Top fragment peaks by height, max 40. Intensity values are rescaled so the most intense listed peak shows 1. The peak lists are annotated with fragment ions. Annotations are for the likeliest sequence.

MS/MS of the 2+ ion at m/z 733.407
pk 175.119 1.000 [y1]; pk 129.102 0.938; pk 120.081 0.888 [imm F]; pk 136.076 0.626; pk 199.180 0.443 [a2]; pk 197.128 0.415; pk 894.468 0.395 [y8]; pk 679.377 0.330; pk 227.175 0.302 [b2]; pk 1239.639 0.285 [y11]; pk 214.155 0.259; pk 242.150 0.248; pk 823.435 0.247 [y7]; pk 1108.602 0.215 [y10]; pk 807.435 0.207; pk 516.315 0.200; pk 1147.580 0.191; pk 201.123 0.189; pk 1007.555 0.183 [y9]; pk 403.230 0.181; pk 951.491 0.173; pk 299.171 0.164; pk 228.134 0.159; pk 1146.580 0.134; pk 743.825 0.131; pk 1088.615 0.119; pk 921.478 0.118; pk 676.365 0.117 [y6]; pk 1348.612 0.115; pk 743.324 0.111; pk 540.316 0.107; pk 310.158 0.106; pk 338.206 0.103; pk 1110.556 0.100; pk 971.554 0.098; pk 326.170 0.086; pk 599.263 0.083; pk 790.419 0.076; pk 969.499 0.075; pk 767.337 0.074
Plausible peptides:
- LIMTLAFTTLGER [0.99]
Molecular formula: C66H112N16O19S; Bond coverage: 7 of 12; Source protein: Scavenger receptor class B member 1 (SCARB1, Q8WTV0); Location: 157-169; Neutral mass: 1464.799 Da

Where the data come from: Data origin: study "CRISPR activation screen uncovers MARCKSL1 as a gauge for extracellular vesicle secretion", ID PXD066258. Sample from Homo sapiens. Proteins were subjected to digestion with trypsin. MS2 fragmentation method: HCD.